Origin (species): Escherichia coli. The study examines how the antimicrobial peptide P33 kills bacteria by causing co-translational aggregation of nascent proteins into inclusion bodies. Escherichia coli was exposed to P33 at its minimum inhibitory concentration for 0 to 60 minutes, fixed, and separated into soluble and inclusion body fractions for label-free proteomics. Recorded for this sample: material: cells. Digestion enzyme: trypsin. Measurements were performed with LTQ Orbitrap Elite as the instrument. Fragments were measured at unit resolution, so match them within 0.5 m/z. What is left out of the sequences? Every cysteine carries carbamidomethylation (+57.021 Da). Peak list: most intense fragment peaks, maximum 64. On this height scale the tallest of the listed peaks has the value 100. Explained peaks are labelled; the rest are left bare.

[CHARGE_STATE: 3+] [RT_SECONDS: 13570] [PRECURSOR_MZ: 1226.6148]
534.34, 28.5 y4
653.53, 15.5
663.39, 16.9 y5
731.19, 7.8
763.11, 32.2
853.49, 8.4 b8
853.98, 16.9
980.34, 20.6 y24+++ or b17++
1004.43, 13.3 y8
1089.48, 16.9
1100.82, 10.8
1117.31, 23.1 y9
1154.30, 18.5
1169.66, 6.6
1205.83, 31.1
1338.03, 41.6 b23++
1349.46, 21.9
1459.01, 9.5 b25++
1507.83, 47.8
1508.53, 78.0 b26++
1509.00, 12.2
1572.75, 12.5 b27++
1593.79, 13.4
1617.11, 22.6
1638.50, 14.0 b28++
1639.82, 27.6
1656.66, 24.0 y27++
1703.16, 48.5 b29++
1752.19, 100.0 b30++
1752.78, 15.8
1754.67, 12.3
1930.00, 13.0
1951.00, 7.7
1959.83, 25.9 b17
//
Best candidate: (pyro)-QVGVPYIIVFLNKCDMVDDEELLELVEMEVR
Estimated probability: 0.90
PTMs: cyclisation to pyroglutamate on the N-terminus
Calculated mass: 3676.8078 Da
Bond coverage: 11 of 30
Protein: Elongation factor Tu (tufA, P0A6N3)
Protein's organism: Escherichia coli
Order taken from the database: Q1-V4, P5-I8, V9-V17, D18-L22, E24-L25